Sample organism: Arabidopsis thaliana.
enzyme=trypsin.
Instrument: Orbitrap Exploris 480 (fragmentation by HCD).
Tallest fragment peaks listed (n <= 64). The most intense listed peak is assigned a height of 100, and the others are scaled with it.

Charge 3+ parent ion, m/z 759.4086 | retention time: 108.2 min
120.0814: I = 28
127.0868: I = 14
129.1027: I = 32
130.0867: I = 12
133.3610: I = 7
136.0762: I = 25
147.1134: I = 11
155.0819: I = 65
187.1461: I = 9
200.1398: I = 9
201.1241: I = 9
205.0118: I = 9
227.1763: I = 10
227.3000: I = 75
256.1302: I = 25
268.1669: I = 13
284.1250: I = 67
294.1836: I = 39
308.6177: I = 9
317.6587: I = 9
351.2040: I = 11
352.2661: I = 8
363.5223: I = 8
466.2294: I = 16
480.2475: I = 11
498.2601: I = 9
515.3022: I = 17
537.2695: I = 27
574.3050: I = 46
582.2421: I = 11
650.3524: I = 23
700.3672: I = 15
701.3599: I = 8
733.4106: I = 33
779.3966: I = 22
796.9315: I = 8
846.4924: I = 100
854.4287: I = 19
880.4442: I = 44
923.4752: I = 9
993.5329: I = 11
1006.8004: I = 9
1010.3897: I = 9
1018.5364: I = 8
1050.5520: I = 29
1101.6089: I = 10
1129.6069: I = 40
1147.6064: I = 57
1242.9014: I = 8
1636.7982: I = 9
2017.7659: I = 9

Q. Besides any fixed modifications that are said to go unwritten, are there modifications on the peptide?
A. No modification to report.

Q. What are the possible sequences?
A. KGVMVFALPGEPGLTELAGDFK
Assignment confidence: fairly high

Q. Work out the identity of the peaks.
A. y1 147.1134; y2 294.1836; y4 466.2294; y5 537.2695; y6 650.3524; y7 779.3966; y8 880.4442; y9 993.5329; y10 1050.5520; y11 1147.6064; y11²⁺ 574.3050; b5 515.3022; b7 733.4106; b8 846.4924; b11 1129.6069; y1-H2O 129.1027; y1-NH3 130.0867; b3-NH3 268.1669; internal-PG-CO 127.0868; internal-PG 155.0819; internal-PGE 284.1250; internal-PGLTE 498.2601; imm F 120.0814

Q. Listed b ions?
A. b5, b7, b8 and b11.

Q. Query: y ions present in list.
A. y1, y2, y4, y5, y6, y7, y8, y9, y10 and y11.

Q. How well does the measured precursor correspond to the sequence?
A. +5.1 ppm, based on a calculated m/z of 759.4047.

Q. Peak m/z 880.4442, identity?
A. What appears at m/z 880.4442 is y8, namely the last 8 residues (TELAGDFK), charge 1+.